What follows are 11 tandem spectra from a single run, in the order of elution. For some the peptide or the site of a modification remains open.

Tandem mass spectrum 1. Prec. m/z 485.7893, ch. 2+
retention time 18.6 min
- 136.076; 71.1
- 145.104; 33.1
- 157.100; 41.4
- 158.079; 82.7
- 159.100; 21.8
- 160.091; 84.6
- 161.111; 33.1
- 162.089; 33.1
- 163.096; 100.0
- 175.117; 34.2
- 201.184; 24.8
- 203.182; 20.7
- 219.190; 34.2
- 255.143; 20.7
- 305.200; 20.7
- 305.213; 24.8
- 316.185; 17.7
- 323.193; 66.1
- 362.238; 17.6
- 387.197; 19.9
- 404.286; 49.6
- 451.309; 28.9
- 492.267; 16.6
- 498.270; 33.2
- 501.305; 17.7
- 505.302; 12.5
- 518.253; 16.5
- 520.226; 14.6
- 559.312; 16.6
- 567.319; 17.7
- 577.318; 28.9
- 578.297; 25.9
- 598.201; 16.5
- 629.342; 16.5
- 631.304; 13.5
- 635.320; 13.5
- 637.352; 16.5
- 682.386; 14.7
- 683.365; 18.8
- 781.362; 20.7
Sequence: no confident match

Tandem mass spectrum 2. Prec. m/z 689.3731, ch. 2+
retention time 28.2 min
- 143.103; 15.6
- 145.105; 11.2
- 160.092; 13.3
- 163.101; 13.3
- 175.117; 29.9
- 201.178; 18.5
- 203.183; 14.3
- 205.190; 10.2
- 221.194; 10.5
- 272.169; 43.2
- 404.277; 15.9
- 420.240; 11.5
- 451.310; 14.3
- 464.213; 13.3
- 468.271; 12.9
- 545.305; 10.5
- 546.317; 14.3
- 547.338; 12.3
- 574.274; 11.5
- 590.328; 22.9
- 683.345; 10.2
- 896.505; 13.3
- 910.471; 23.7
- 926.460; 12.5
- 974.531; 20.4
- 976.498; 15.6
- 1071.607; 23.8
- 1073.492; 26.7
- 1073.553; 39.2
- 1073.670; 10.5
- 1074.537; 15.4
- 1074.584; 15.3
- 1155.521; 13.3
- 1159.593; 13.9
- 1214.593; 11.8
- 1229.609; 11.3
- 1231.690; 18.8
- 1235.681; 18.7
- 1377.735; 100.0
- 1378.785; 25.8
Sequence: no confident match

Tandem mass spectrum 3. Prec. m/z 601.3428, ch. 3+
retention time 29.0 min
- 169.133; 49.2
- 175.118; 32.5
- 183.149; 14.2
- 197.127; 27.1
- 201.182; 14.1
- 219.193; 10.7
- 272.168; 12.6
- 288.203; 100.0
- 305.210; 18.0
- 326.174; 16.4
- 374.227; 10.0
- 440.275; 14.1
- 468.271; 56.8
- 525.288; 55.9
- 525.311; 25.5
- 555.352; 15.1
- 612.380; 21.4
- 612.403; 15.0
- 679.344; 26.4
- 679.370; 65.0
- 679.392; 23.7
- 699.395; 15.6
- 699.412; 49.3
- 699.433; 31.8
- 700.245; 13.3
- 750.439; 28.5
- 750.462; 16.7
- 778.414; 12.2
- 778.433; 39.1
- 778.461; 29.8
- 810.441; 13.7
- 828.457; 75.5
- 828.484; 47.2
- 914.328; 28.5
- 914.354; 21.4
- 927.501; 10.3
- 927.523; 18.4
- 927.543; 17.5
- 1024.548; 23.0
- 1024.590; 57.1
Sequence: (itraq8)-MERGPVVGAGLGAGAR
Assignment confidence: 40%
Not ruled out: (itraq8)-AFRAYVSRVC(cam)LR [10%]; none of these [50%]
What each peak is under the best match:
y1	175.118
whole tag	305.210
b4	778.414
y10	828.457
y11	927.543
y12	1024.590

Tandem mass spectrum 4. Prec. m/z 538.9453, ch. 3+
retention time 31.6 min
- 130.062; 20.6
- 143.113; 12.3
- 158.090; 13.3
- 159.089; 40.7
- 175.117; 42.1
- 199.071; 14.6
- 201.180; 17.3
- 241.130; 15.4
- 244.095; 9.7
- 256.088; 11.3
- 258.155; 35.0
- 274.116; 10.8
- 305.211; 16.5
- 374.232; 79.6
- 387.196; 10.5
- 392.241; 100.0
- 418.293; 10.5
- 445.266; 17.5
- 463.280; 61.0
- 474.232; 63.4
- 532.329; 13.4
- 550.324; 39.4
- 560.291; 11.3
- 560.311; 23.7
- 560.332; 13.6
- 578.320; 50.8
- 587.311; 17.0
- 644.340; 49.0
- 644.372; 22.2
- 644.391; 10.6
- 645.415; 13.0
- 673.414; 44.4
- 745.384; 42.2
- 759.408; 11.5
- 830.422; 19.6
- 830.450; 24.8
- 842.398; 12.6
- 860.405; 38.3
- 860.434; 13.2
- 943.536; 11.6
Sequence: no peptide assigned

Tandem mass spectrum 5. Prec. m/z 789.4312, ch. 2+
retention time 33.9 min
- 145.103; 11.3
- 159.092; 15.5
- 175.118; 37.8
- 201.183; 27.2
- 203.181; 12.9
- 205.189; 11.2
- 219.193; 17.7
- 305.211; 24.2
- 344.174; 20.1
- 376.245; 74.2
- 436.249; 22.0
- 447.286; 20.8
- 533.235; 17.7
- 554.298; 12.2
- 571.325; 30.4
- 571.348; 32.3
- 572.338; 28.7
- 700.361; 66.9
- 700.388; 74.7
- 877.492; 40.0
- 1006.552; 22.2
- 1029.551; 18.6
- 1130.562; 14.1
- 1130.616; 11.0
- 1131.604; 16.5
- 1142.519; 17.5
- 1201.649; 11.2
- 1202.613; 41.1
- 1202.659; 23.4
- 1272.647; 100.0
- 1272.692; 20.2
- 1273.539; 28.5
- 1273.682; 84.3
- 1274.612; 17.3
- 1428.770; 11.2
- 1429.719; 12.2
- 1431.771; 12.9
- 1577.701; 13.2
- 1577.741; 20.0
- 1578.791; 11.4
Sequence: not identified

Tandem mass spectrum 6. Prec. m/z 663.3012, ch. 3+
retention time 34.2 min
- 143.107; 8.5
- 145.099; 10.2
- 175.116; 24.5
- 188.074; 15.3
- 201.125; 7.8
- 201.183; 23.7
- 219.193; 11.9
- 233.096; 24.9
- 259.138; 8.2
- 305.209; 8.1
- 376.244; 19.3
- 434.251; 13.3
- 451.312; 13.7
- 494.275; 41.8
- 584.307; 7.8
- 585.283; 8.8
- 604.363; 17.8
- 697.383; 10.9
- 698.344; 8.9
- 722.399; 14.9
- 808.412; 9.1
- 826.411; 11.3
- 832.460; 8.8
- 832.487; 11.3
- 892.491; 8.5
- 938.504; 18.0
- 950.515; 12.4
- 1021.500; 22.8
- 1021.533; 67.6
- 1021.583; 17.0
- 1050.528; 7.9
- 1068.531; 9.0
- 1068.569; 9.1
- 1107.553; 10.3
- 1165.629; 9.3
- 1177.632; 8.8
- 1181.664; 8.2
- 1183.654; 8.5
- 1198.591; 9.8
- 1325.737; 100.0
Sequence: no peptide assigned

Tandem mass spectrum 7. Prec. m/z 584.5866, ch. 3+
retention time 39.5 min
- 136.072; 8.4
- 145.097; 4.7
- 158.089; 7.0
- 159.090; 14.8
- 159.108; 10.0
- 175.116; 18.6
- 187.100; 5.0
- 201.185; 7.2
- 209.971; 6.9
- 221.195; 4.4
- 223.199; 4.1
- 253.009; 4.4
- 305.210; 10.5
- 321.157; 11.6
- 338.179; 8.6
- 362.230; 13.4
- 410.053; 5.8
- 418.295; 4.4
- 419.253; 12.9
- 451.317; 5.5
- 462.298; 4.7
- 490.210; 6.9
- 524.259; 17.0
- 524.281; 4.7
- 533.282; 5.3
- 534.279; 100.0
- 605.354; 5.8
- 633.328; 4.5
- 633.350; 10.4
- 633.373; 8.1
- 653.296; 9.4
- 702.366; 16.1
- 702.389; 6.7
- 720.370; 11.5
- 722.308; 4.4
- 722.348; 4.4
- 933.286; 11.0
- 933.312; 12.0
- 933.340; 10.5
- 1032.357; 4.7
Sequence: unknown

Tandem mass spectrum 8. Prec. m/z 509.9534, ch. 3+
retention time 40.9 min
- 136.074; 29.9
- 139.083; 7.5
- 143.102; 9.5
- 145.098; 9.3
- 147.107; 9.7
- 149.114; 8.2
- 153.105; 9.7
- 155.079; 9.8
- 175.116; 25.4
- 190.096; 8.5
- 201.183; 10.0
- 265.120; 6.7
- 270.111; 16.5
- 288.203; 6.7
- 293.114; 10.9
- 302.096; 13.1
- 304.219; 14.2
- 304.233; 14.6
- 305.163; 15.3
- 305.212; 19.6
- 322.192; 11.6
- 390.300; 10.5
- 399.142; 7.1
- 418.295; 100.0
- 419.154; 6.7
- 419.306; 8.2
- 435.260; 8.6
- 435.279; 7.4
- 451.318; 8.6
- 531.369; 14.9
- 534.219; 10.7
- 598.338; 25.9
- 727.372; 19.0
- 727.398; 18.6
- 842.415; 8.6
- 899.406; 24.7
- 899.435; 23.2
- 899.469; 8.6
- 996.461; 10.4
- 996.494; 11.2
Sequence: (itraq8)-LVSYYYFLR
Assignment confidence: 70%
Not ruled out: none of these [30%]
What each peak is:
immonium Y	136.074
y1	175.116
y2	288.203
whole tag	305.212
a1	390.300
b1	418.295
y3	435.279
y4	598.338

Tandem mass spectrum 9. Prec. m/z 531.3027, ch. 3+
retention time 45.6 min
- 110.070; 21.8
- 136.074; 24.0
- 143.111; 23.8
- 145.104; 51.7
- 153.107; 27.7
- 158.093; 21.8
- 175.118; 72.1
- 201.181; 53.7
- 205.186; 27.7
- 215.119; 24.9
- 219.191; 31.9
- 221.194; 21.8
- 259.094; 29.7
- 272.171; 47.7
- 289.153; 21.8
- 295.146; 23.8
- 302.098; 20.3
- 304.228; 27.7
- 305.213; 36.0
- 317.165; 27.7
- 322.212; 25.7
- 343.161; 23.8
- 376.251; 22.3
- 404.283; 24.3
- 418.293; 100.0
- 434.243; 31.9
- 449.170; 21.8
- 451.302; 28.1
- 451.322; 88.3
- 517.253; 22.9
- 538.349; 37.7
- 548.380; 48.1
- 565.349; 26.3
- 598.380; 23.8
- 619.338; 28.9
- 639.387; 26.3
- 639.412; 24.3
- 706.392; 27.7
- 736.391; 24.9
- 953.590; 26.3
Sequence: no reliable match

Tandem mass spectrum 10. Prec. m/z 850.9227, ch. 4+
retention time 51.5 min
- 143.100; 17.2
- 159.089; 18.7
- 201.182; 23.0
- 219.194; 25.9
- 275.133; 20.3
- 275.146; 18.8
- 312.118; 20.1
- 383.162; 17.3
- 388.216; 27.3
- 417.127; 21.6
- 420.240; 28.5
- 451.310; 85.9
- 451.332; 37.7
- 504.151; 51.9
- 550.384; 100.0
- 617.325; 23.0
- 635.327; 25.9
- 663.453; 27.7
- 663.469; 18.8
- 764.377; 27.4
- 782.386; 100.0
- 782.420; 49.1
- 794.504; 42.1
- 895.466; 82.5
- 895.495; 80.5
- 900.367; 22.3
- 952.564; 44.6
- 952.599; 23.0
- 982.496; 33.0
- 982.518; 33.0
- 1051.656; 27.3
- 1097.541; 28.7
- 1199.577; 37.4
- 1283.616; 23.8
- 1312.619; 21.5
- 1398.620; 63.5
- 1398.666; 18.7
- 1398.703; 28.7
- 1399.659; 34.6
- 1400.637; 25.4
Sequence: no confident match

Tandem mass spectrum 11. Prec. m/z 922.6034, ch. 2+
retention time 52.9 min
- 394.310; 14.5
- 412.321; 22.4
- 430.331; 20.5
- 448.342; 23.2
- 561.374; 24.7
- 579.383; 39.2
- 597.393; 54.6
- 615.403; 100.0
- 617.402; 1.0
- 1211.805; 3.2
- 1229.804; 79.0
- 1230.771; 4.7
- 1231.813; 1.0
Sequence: none found

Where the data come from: Organism of origin: Felis catus. Sample conditions: time: 7 days post-infection. Enzymatic digestion was performed using trypsin. The experiment used TripleTOF 5600 as its mass spectrometer.